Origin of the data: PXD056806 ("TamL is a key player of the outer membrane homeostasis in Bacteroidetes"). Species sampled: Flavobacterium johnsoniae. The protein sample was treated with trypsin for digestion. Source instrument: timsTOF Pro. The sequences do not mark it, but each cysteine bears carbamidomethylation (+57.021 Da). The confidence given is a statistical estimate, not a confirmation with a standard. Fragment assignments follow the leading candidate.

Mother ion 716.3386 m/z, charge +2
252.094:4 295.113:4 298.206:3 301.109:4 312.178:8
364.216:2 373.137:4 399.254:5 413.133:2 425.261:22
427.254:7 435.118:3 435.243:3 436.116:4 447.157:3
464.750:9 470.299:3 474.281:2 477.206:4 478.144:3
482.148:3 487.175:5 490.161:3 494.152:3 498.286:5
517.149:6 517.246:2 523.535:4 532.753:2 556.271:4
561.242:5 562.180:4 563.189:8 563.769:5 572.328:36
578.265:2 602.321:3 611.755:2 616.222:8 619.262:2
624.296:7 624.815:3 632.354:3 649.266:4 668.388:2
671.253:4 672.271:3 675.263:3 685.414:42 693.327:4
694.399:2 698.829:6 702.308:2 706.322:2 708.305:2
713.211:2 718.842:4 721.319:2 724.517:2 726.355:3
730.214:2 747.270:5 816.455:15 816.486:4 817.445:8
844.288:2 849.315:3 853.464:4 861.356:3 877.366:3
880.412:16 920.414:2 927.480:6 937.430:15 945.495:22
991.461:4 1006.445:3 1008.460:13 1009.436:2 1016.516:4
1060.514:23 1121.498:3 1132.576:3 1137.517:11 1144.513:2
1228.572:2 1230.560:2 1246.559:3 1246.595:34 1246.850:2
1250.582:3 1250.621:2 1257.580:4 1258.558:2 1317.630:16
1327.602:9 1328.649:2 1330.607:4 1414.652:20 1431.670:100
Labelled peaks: [(312.178, "y2"), (425.261, "y3"), (572.328, "y4"), (685.414, "y5"), (816.455, "y6"), (945.495, "y7"), (1060.514, "y8"), (1246.595, "y10"), (1317.630, "y11"), (301.109, "b3"), (487.175, "b5"), (616.222, "b6"), (747.270, "b7"), (1257.580, "b11"), (668.388, "y5-NH3"), (927.480, "y7-H2O"), (1228.572, "y10-H2O"), (1431.670, "precursor"), (373.137, "internal ADAD"), (447.157, "internal ADEM")]
Assignment: NADADEMLFIHR (prob. 99%)
Calculated mass: 1430.6612 Da
Precursor mass error: +1.0 ppm
Intensity explained: 52%
Backbone bonds with an ion: 11 of 11
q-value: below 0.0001